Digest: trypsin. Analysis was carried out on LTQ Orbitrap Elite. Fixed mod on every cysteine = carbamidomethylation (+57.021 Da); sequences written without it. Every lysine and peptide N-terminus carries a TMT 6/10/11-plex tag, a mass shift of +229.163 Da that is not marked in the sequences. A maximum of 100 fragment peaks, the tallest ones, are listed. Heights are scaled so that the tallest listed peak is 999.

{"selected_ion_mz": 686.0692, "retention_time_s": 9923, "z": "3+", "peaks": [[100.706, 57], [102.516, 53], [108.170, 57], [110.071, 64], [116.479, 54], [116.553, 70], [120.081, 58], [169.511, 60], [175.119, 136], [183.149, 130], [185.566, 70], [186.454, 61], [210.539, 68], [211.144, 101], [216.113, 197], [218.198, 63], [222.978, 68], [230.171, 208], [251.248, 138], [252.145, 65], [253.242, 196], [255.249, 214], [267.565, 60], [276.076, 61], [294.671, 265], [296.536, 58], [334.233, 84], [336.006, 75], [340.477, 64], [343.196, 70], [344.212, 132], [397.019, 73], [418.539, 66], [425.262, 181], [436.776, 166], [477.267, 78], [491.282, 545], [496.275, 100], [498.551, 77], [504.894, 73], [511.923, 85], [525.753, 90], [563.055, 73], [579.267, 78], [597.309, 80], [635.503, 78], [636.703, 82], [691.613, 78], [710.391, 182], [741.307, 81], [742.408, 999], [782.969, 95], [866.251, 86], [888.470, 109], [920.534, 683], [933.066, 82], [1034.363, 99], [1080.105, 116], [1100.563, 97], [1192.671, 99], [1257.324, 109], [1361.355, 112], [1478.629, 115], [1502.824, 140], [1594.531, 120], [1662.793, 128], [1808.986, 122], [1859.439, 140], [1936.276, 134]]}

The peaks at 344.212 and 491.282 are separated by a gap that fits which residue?
Gap of 147.070 observed, consistent with residue mass 147.068 for phenylalanine (F).

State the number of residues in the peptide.
17 residues.

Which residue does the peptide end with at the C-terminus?
R (arginine).

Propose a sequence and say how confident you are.
NFPPGPLALPIIGDLHR (prob. 99%)

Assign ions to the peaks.
110.071 [H immonium], 120.081 [F immonium], 175.119 [y1], 230.171 [cleaved tag], 344.212 [b1], 425.262 [y3], 491.282 [b2], 496.275 [int PIIGD], 597.309 [y5], 710.391 [y6], 742.408 [b5], 920.534 [y8]

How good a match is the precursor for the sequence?
Theory gives m/z 686.0683; the error is then +1.2 ppm.

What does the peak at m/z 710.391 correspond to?
What appears at m/z 710.391 is y6, namely the last 6 residues (IGDLHR), charge 1+.

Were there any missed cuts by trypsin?
No.